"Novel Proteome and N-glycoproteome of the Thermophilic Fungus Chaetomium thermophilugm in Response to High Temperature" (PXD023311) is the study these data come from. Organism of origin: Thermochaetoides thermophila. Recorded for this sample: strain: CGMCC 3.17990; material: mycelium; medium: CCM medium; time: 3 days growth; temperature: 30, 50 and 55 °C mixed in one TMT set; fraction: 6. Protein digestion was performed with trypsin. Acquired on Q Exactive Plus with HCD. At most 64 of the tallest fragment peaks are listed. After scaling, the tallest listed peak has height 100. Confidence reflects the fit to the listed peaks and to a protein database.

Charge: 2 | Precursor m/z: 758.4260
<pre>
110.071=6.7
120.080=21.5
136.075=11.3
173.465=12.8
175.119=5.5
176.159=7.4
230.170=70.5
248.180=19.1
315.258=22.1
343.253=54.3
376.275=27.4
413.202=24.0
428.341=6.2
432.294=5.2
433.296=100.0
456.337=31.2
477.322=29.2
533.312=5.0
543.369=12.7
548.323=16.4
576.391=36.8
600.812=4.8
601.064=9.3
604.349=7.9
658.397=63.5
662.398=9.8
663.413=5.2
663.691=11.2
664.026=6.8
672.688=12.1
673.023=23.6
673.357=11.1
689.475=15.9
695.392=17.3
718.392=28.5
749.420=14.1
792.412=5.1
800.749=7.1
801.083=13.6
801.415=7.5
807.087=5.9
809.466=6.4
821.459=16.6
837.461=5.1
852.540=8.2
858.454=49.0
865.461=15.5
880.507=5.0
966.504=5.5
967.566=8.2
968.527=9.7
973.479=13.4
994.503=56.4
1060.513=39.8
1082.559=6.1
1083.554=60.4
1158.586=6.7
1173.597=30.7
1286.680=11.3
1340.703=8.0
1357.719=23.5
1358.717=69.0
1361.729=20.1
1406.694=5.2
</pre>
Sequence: (tmt)-LISDYFN(deam)GK(tmt)
How sure: firm
Modifications: a TMT 6/10/11-plex tag on the N-terminus, deamidation on N7 and a TMT 6/10/11-plex tag on K9
Chemical formula: C65[13C]8H112N12[15N]2O20
Calculated monoisotopic mass: 1514.8386 Da
Cleavages seen: 8 of 8
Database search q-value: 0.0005
Taxon: Chaetomium thermophilum
Neutral mass: 1514.837 Da
Order taken from the database: none
Matched peaks: y1 +K(tmt) = 376.275, y2 +G = 433.296, y3 +N(deam) = 548.323, y4 +F = 695.392, y5 +Y = 858.454, y6 +D = 973.479, y7 +S = 1060.513, y8 +I = 1173.597, b1 +(tmt)-L = 343.253, b2 +I = 456.337, b3 +S = 543.369, b4 +D = 658.397, b5 +Y = 821.459, b6 +F = 968.527, b7 +N(deam) = 1083.554, a1 = 315.258, a2 = 428.341, precursor-H2O++ = 749.420, imm. F = 120.080, imm. Y = 136.075, tag ion = 230.170